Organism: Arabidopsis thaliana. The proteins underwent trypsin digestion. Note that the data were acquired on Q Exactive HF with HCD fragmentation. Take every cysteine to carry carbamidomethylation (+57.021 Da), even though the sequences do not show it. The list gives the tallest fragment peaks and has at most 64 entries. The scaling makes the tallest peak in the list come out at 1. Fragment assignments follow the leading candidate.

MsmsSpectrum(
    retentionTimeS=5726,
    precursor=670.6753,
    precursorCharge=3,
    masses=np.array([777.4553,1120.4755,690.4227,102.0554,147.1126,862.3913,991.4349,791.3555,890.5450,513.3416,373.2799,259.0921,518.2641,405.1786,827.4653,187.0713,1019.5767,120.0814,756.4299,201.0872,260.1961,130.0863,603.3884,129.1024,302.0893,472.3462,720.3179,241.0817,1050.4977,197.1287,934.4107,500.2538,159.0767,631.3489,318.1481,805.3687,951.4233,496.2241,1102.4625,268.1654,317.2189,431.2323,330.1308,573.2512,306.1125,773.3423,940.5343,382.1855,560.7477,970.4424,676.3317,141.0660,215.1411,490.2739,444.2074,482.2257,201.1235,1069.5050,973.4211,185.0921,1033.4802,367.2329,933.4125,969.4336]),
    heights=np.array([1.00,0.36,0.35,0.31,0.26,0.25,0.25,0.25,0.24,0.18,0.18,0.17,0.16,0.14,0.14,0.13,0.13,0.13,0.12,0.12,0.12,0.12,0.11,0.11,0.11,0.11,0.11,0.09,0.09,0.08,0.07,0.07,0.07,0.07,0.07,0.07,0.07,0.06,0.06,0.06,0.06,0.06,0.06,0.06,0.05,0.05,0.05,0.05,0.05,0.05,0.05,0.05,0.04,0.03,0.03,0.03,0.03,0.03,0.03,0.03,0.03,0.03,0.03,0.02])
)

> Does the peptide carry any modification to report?
Negative.

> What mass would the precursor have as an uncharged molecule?
First m/z − 1.00728, then × 3: 2009.004 Da.

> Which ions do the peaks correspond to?
777.4553 is y7, 1120.4755 is b10, 690.4227 is y6, 102.0554 is immonium E, 147.1126 is y1, 862.3913 is b8, 991.4349 is b9, 791.3555 is b7, 890.5450 is y8, 373.2799 is y3, 259.0921 is int(EE), 405.1786 is int(SSMV), 187.0713 is b2, 1019.5767 is y9, 120.0814 is immonium F, 201.0872 is int(AE), 260.1961 is y2, 130.0863 is y1-NH3, 603.3884 is y5, 129.1024 is y1-H2O, 472.3462 is y4, 720.3179 is b6, 241.0817 is int(EE-H2O), 159.0767 is a2, 318.1481 is int(SMV), 496.2241 is b9++, 1102.4625 is b10-H2O, 431.2323 is int(SMVL), 330.1308 is int(AEE), 573.2512 is b5, 306.1125 is int(SSM), 773.3423 is b7-H2O, 560.7477 is b10++, 444.2074 is b4, 201.1235 is int(IS), 973.4211 is b9-H2O

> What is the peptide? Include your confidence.
GEEKEFAAEEISSMVLIK
How sure: almost certain
Alternative assignments: none in contention
Looks chimeric with: EMLEHLESVLANEPVAVK, 3+, precursor 670.02. Ions: 317.2189 is y3, 513.3416 is y5, 827.4653 is y8, 969.4336 is b8